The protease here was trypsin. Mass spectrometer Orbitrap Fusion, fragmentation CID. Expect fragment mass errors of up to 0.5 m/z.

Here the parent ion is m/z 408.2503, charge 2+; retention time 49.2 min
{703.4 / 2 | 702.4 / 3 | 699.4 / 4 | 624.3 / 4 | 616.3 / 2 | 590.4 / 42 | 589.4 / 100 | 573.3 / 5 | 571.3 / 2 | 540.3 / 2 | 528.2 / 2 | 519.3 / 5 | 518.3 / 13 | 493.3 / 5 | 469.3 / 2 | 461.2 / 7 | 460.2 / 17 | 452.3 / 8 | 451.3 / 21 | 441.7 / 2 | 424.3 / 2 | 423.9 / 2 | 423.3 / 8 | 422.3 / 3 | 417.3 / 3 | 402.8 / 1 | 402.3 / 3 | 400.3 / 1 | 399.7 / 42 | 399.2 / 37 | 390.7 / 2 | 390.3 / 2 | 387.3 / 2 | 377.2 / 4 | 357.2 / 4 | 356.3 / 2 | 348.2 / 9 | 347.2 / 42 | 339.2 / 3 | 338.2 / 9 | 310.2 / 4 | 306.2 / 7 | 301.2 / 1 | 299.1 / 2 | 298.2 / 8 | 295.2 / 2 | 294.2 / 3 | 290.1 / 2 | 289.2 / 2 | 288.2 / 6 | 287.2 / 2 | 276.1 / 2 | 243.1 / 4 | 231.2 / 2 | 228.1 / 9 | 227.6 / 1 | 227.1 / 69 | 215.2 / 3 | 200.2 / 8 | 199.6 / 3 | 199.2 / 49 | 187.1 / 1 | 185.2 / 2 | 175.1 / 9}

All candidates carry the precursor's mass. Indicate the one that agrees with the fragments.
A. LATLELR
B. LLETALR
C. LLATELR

C
Matched b and y ions stand at 7 for A, 9 for B and 11 for C.

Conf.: 0.99
Annotation: y1 at 175.1, a2 at 199.2, b2 at 227.1, y2 at 288.2, b3 at 298.2, p-H2O++ at 399.7, y3 at 417.3, y4 at 518.3, y4 13C at 519.3, y5 at 589.4, y5 13C at 590.4, y6 at 702.4, y6 13C at 703.4